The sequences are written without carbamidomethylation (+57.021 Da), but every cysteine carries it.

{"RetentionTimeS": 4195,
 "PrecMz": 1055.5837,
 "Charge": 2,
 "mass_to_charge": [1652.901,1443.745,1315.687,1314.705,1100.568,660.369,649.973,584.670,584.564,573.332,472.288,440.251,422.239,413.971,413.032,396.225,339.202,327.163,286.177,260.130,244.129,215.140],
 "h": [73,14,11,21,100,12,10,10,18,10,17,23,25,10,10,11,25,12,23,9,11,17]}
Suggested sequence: TIAATPIQTLPQSQSTPK(+72.02)R
How sure: tentative
Close rivals: none
Precursor neutral mass: 2109.153 Da
Annotated peaks: y3 (472.29), y4 (573.33), y5 (660.37), y9 (1100.57), y11 (1314.71), y14 (1652.90), b2 (215.14), b3 (286.18), b4-H2O (339.20), b5-H2O (440.25), int AAT (244.13)

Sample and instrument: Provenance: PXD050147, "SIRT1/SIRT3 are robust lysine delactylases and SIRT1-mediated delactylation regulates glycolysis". Material from Homo sapiens was analysed. Sample conditions: strain: HepG2; material: cells; health: hepatoblastoma; genotype: SIRT1 knockout; extract: lysine lactylation peptide enrichment (pan anti-Kla). Proteins were digested with trypsin. Data were collected with HCD fragmentation on Q Exactive HF.